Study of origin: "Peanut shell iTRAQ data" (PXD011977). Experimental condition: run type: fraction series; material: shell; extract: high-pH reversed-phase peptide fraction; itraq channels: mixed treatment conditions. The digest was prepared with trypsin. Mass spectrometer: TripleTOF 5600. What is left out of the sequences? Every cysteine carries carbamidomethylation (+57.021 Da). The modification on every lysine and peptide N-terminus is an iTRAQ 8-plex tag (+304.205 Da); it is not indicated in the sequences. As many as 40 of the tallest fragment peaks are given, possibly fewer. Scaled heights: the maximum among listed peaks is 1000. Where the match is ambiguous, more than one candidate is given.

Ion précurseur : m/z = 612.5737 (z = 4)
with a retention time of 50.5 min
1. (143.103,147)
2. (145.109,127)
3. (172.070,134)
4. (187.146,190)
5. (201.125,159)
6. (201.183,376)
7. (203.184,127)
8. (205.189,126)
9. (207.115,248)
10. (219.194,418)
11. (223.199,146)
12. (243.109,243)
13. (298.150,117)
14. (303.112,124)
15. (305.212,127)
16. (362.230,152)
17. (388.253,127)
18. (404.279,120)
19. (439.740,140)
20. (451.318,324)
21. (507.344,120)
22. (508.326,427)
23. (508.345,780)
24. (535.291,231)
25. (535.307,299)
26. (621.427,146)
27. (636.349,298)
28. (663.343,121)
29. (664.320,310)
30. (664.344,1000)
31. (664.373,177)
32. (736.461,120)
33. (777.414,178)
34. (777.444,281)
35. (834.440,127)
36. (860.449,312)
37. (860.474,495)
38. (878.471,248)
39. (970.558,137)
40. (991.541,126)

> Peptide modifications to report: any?
No reportable modification.

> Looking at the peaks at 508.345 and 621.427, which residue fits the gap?
Between the peaks lies a gap of 113.082, matching leucine or isoleucine (L/I), for which the residue mass is 113.084.

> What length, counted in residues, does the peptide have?
Length: 17 residues.

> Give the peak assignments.
int(LS) 201.125, int(AGN) 243.109, int(GNM) 303.112, y1 451.318, y2 508.345, b2 535.307, y3 621.427, a3 636.349, b3 664.344, y4 736.461, b4 777.444, b5-18 860.474, b5 878.471, y6 970.558

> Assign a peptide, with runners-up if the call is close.
TEEITLAGNMLSFDIGK
Est. probability: 99%

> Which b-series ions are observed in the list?
b2, b3, b4 and b5.

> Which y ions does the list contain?
y1, y2, y3, y4 and y6.

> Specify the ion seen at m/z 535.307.
The signal at m/z 535.307 is annotated b2: the first 2 residues (TE), charge 1+.

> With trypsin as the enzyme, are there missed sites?
The peptide contains none.